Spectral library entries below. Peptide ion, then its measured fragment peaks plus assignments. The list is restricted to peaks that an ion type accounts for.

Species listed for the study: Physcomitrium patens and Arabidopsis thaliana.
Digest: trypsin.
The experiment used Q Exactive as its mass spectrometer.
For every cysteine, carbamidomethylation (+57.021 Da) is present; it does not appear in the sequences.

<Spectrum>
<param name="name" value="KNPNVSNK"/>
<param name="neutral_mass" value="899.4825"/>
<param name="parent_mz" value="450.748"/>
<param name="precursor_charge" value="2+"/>
<mzs>101.108 129.102 130.086 147.113 184.108 212.103 226.119 243.145 244.129 261.156 311.171 326.145 329.679 348.188 398.203 425.213 442.234 447.257 512.245 536.280 561.303 623.314 640.342 641.327 658.352 755.367 772.393</mzs>
<intensities>5 100 5 8 5 14 24 11 2 7 9 2 3 12 5 3 5 5 4 2 5 2 4 5 56 3 16</intensities>
<ann>"a(1)" "y(1)-H2O" "y(1)-NH3" "y(1)" "internal-NP-CO" "internal-NP" "b(2)-NH3" "b(2)" "y(2)-NH3" "y(2)" "internal-PNV" "internal-NPN" "y(6)(2+)" "y(3)" "internal-PNVS" "internal-NPNV" "precursor-NH3(2+)" "y(4)" "internal-PNVSN" "b(5)-NH3" "y(5)" "b(6)-NH3" "b(6)" "y(6)-NH3" "y(6)" "y(7)-NH3" "y(7)"</ann>
</Spectrum>
Reliability: 99%